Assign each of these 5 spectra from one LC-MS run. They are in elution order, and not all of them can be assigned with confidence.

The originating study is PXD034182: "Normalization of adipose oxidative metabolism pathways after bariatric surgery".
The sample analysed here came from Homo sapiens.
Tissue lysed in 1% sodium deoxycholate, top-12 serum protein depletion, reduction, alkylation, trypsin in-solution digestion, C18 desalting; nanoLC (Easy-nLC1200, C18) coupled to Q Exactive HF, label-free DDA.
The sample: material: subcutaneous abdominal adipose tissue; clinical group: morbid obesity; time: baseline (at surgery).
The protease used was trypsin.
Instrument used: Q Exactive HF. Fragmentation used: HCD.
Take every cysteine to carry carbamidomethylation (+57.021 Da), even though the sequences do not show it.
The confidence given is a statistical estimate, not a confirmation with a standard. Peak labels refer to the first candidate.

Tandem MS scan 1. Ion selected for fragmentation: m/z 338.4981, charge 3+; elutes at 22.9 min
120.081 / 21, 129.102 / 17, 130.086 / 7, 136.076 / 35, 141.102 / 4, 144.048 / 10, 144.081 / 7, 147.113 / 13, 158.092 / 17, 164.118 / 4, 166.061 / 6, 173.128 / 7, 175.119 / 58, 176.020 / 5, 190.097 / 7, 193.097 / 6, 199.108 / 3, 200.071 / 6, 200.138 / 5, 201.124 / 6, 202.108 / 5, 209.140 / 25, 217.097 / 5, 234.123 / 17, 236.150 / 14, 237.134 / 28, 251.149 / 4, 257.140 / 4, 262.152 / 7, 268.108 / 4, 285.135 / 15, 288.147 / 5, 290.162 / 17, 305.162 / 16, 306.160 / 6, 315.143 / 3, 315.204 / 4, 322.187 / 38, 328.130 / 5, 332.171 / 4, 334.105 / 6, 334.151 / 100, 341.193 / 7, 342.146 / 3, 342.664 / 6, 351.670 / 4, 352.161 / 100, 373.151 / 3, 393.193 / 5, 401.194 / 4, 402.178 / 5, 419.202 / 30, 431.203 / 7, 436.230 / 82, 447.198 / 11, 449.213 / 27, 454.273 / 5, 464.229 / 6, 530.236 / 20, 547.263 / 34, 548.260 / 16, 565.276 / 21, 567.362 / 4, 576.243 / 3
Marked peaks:
ion	m/z
F immonium	120.081
y1-NH3	158.092
y1	175.119
a2	209.140
b2	237.134
y2-NH3	305.162
y2	322.187
b3-H2O	334.151
b3	352.161
y3-NH3	419.202
b4-H2O	431.203
y3	436.230
b4	449.213
y4-H2O	547.263
y4	565.276
Leading candidate: HVDPENFR, near certain, 99%

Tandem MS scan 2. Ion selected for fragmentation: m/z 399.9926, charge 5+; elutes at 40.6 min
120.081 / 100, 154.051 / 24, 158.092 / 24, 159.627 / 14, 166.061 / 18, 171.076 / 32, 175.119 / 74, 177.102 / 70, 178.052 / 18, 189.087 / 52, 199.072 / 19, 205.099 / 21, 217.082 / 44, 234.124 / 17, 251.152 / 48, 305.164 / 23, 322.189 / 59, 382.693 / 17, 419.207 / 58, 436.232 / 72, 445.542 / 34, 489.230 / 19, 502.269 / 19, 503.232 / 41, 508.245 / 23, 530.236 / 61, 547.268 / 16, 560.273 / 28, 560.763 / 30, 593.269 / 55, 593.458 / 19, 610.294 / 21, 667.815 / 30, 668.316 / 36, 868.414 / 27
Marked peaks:
ion	m/z
F immonium	120.081
y1-NH3	158.092
y1	175.119
a2	189.087
b2-H2O	199.072
b2	217.082
internal-LH	251.152
y2-NH3	305.164
y2	322.189
y3-NH3	419.207
y3	436.232
b11+++	445.542
y4-H2O	547.268
b9++	560.763
b10++	610.294
b11++	667.815
b11++ isotope	668.316
Leading candidate: SELHCDKLHVDPENFR, very likely, 90%

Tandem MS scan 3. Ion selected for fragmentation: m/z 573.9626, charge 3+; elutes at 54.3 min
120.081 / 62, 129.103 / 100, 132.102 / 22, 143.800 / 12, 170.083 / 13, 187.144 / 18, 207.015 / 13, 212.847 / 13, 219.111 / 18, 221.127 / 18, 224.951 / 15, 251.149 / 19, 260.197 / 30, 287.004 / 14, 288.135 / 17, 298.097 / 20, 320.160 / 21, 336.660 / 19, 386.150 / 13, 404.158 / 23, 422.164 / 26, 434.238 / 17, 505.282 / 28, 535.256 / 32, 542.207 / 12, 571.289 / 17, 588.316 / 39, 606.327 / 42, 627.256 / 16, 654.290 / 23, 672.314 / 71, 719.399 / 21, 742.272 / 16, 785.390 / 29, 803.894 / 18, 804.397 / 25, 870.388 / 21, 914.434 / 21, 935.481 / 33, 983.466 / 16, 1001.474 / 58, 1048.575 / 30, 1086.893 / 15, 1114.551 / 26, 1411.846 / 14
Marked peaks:
ion	m/z
F immonium	120.081
y1-H2O	129.103
internal-TFA	320.160
y5++	336.660
y3-H2O	404.158
y3	422.164
internal-KGTF	434.238
y4-NH3	542.207
y5-H2O	654.290
y5	672.314
b7	719.399
y14++	803.894
y14++ isotope	804.397
y7-H2O	870.388
y8-H2O	983.466
y8	1001.474
b10	1048.575
Leading candidate: LKGTFATLSELHCDK, long shot, 30% or something unlisted, likely, 70%

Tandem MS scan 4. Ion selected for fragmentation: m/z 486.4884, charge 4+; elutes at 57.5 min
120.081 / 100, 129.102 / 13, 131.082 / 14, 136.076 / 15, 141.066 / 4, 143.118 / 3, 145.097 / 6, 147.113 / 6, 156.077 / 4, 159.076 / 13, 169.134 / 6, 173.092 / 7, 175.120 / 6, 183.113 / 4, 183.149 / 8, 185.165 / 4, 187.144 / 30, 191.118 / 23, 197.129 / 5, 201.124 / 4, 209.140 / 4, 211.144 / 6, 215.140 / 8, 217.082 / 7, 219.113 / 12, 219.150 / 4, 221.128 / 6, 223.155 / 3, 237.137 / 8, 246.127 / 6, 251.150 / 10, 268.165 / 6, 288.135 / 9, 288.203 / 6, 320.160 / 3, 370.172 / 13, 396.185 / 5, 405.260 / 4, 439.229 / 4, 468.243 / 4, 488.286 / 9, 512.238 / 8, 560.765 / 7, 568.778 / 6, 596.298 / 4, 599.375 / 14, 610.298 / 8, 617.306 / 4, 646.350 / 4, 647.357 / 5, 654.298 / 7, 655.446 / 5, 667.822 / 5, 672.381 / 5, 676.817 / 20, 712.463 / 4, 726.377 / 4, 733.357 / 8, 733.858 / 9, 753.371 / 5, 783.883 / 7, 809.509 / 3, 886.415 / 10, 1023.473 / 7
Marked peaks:
ion	m/z
F immonium	120.081
a2	131.082
b2-H2O	141.066
b2	159.076
b3-H2O	288.135
internal-TFA	320.160
y3	370.172
y8++	512.238
y9++	568.778
y11++	676.817
y6	726.377
y12++	733.357
y12++ isotope	733.858
y13++	783.883
y7	886.415
y8	1023.473
Leading candidate: GTFATLSELHCDKLHVD, near certain, 99%

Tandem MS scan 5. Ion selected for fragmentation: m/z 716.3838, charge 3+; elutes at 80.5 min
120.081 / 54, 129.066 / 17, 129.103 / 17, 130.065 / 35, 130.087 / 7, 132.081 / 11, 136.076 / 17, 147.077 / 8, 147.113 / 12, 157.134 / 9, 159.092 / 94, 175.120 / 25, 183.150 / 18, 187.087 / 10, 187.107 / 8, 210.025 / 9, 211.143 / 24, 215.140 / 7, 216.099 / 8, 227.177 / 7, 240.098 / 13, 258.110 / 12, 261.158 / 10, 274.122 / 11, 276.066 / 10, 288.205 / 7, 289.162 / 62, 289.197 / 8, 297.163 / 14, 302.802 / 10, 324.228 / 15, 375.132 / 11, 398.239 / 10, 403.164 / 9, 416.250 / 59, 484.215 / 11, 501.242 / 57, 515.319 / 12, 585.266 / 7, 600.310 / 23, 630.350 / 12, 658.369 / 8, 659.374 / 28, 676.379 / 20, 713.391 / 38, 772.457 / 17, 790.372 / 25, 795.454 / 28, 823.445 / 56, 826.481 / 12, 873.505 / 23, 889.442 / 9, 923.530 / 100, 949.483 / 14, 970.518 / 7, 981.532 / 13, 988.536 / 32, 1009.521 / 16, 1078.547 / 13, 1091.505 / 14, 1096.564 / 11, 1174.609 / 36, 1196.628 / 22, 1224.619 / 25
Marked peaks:
ion	m/z
b2-NH3++	120.081
Y immonium	136.076
W immonium	159.092
y1	175.120
internal-PL-CO	183.150
internal-PL	211.143
internal-SQ	216.099
internal-LL	227.177
y2	289.162
internal-PLL	324.228
y4-NH3	484.215
y4	501.242
y5	600.310
b6-H2O	658.369
b6	676.379
y6	713.391
a7	795.454
b7	823.445
y7	826.481
y8	923.530
a8	981.532
b8	1009.521
b9-H2O	1078.547
b9	1096.564
a10	1196.628
b10	1224.619
Leading candidate: RVYIGSFWSQPLLVPDNR, near certain, 99%